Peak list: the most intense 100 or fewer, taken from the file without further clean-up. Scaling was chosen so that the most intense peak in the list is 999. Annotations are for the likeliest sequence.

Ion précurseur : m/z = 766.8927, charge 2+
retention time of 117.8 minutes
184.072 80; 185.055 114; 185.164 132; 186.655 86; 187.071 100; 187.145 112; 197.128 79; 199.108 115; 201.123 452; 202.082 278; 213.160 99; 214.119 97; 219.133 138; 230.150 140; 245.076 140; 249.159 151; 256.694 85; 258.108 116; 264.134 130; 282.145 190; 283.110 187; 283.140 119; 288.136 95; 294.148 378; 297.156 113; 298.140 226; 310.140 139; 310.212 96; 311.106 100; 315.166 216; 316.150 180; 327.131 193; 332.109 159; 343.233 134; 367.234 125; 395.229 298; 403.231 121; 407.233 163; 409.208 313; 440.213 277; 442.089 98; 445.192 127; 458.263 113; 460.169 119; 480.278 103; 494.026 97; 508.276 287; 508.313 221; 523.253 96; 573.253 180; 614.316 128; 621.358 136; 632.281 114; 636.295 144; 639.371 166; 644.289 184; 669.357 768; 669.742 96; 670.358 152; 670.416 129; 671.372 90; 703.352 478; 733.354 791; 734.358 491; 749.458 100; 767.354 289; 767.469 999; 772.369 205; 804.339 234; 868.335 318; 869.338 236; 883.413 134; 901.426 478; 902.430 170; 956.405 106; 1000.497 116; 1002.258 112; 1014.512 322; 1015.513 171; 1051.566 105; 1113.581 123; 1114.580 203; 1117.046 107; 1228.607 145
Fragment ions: 219.133 [y2 +LS], 201.123 [b2 +LS], 316.150 [b3 +D], 445.192 [b4 +E], 573.253 [b5 +Q], 644.289 [b6 +A], 901.426 [b8 +KE], 1014.512 [b9 +L], 1113.581 [b10 +V], 614.316 [b11^2+ +N], 298.140 [b3-H2O], 883.413 [b8-H2O], 297.156 [int NSL-H2O], 315.166 [int NSL], 332.109 [int SDE], 460.169 [int SDEQ], 902.430 [b8 13C], 1015.513 [b9 13C]
Proposed peptides:
- LSDEQAKELVNSLS [99%]
Mods: none
Elemental formula: C64H109N17O26
Monoisotopic mass: 1531.7730 Da
Mass error: -1.4 ppm
Share of listed intensity explained: 22%
Source protein: ATP synthase subunit delta (atpH, Q8KGF0)
Organism: Chlorobaculum tepidum
Neutral mass: 1531.771 Da
Order taken from the database: L1-S2, K7-E8, L13-S14

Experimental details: The sample material stems from Chlorobaculum tepidum TLS. Recorded for this sample: material: whole cell lysate; time: 40 hours post incubation. Cleaved with trypsin. Which fragmentation method? HCD.